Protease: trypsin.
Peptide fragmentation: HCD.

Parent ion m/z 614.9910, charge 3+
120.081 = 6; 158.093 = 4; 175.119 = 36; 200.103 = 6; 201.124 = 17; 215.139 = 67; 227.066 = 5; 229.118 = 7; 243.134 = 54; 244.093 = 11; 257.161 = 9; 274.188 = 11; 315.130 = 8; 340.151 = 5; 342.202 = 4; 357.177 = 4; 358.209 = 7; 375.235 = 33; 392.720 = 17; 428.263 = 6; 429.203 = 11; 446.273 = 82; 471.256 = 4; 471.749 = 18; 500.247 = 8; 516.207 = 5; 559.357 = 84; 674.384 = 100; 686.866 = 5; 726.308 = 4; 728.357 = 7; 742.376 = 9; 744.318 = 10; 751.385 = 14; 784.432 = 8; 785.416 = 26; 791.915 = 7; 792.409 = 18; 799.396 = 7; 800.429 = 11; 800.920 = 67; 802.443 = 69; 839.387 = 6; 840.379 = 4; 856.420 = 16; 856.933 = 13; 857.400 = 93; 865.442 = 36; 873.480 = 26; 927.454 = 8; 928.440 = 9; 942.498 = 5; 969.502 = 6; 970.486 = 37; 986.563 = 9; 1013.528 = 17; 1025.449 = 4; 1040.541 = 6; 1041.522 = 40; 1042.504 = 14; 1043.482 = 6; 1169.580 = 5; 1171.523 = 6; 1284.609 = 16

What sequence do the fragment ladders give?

Precursor at m/z 614.9910 and 3+, hence neutral mass 1841.951 Da.

Stepping through the y ions from the C-terminus, beginning from water plus a proton (19.018):
y1 175.119: +156.101 = R
y2 274.188: +99.069 = V
y3 375.235: +101.047 = T
y4 446.273: +71.038 = A
y5 559.357: +113.084 = L/I
y6 674.384: +115.027 = D
y7 802.443: +128.059 = Q
y8 873.480: +71.037 = A
y9 986.563: +113.083 = L/I
The whole peptide (MH+) lies 856.40 above the last y ion, matching a gap, not read here

From the N-terminus, the b series, with one proton (1.007) as its origin:
b2 243.134: +242.127 = a gap (could be E + L/I, or K + N, in either order)
b3 342.202: +99.068 = V
b(n) 742.376: +400.174 = a gap, not read here
b(n) 857.400: +115.024 = maybe D
b(n) 970.486: +113.086 = L/I
b(n) 1041.522: +71.036 = A
b(n) 1169.580: +128.058 = Q
b(n) 1284.609: +115.029 = D

These steps get as far as [242.127 Da]V[400.174 Da][115.024 Da]LAQDLATVR, leaving the gaps open. L stands for leucine or isoleucine, which have the same mass.

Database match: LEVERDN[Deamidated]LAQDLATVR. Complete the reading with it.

- LE: calculated 242.127, observed 242.127
- ERD: calculated 400.171, observed 400.174
- N[Deamidated]: calculated 115.027, observed 115.024
Calculated mass 1841.948 Da; observed 1841.951 Da.

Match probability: 99%
Peak annotations: {"y1-NH3+": 158.093, "y1+": 175.119, "internal AQ": 200.103, "internal TV": 201.124, "a2+": 215.139, "internal EV": 229.118, "b2+": 243.134, "internal QD": 244.093, "y2-NH3+": 257.161, "y2+": 274.188, "internal AQD": 315.130, "b3+": 342.202, "internal QDL": 357.177, "y3-NH3+": 358.209, "y3+": 375.235, "y7-H2O++": 392.720, "y4-H2O+": 428.263, "b7++": 429.203, "y4+": 446.273, "internal VERD": 500.247, "internal ERDN[Deamidated]": 516.207, "y5+": 559.357, "y6+": 674.384, "y12++": 686.866, "b6+": 742.376, "y13++": 751.385, "y7-H2O+": 784.432, "y7-NH3+": 785.416, "y14-H2O++": 791.915, "y14-NH3++": 792.409, "y14++": 800.920, "y7+": 802.443, "b7-H2O+": 839.387, "b7-NH3+": 840.379, "y15-NH3++": 856.933, "b7+": 857.400, "y15++": 865.442, "y8+": 873.480, "b8+": 970.486, "y9+": 986.563, "a9+": 1013.528, "b9+": 1041.522, "b10+": 1169.580, "b11+": 1284.609}